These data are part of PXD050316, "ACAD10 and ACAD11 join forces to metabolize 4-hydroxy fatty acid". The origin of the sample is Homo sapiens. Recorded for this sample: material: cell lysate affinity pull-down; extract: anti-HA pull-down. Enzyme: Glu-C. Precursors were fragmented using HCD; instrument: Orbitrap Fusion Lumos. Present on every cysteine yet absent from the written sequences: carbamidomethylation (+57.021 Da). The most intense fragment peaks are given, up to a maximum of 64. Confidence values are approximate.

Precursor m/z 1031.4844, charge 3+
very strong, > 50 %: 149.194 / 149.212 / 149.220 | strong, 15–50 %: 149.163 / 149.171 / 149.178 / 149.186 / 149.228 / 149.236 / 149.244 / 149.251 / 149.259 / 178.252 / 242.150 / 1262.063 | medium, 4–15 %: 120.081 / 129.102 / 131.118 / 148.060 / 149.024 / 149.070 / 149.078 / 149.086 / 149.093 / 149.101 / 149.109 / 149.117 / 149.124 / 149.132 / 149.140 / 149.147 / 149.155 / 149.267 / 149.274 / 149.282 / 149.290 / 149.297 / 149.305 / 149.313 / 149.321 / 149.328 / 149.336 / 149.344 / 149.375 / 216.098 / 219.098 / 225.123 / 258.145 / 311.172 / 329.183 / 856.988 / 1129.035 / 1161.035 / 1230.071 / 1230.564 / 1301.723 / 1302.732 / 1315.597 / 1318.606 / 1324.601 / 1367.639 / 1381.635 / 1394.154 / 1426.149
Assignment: LQSQISDTSVVLSM(ox)DNSRSLDMDSIIAE, carrying a sodium ion in place of a proton (+21.982 Da) at an undetermined site [0.20] / LQSQISDTSVVLSMDNSRSLDM(ox)DSIIAE, carrying a sodium ion in place of a proton (+21.982 Da) at an undetermined site [0.15]
The doubt is over which residue is modified.
Neutral mass: 3091.431 Da
Peaks accounted for (first sequence): 148.060 is y1 | 219.098 is y2 | 225.123 is b2-NH3 | 242.150 is b2 | 311.172 is b3-H2O | 329.183 is b3 | 1129.035 is y21-CH4SO^2 | 1161.035 is y21^2 | 1230.071 is y23-CH4SO^2 | 1230.564 is y23-CH4SO^2 isotope | 1262.063 is y23^2 | 1315.597 is b24-H2O^2 | 1318.606 is y24^2 | 1324.601 is b24^2 | 1394.154 is y26-CH4SO^2 | 1426.149 is y26^2